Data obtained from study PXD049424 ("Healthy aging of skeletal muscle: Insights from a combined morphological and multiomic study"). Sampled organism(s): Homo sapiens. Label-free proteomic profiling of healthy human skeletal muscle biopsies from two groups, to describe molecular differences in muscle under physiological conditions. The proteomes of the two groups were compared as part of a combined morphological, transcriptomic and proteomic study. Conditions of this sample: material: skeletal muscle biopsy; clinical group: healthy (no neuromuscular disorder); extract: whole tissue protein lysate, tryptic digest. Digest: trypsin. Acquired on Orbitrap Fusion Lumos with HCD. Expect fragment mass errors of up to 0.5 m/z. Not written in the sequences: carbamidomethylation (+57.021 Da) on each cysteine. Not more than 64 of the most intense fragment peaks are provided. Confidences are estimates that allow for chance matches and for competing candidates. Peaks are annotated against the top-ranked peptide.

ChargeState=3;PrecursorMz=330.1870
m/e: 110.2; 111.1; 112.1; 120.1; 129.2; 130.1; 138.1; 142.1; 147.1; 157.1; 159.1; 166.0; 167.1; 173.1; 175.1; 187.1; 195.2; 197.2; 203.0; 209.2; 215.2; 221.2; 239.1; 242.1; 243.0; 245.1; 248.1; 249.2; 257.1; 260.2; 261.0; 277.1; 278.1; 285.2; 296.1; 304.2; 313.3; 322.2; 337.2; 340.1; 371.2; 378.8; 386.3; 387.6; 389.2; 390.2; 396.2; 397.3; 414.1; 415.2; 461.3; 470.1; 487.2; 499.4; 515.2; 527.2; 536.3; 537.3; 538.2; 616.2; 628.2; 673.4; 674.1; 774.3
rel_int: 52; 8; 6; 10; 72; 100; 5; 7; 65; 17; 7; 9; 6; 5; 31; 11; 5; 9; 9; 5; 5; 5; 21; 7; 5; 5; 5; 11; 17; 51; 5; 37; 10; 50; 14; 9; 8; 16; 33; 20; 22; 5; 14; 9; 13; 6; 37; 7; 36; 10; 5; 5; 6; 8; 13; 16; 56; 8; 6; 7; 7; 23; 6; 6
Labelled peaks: immonium H (110.2); immonium F (120.1); y1 (147.1); a2 (187.1); y3^2 (195.2); b2-H2O (197.2); b2 (215.2); y2 (260.2); y5^2 (337.2); y3-H2O (371.2); y6^2 (387.6); y3 (389.2); y4 (536.3); y4+i (537.3); y5 (673.4); y6 (774.3)
Sequences that fit:
* ITTHFELK, fairly high
* CVINELLK, very low
Monoisotopic mass: 987.5389 Da; Bond coverage: 6 of 7; Neutral mass: 987.539 Da; Residues the ladder does not order: I1-T2